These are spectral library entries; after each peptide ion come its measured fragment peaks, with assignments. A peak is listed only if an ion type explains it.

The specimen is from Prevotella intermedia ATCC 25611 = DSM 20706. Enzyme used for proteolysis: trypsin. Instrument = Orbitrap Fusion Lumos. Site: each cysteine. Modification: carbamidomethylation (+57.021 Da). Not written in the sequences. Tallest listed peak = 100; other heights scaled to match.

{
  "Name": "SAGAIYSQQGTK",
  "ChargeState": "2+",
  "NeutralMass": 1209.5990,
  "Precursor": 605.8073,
  "x": [86.10, 101.07, 129.07, 129.10, 131.08, 136.08, 147.11, 159.08, 200.10, 216.10, 242.15, 259.14, 269.12, 287.14, 305.18, 372.22, 382.21, 400.22, 415.23, 433.24, 544.27, 561.30, 648.33, 793.38, 811.39, 924.48, 995.51, 1052.53],
  "h": [11, 2, 2, 5, 18, 9, 4, 17, 4, 46, 8, 17, 6, 50, 6, 14, 5, 7, 4, 9, 5, 6, 40, 5, 100, 36, 6, 22],
  "ann": ["imm L/I", "imm Q", "internal AG", "y(1)-18", "a(2)", "imm Y", "y(1)", "b(2)", "internal AGA", "b(3)", "internal GAI", "a(4)", "b(4)-18", "b(4)", "y(3)", "a(5)", "b(5)-18", "b(5)", "y(4)-18", "y(4)", "y(5)-17", "y(5)", "y(6)", "y(7)-18", "y(7)", "y(8)", "y(9)", "y(10)"]
}
Confidence: 0.99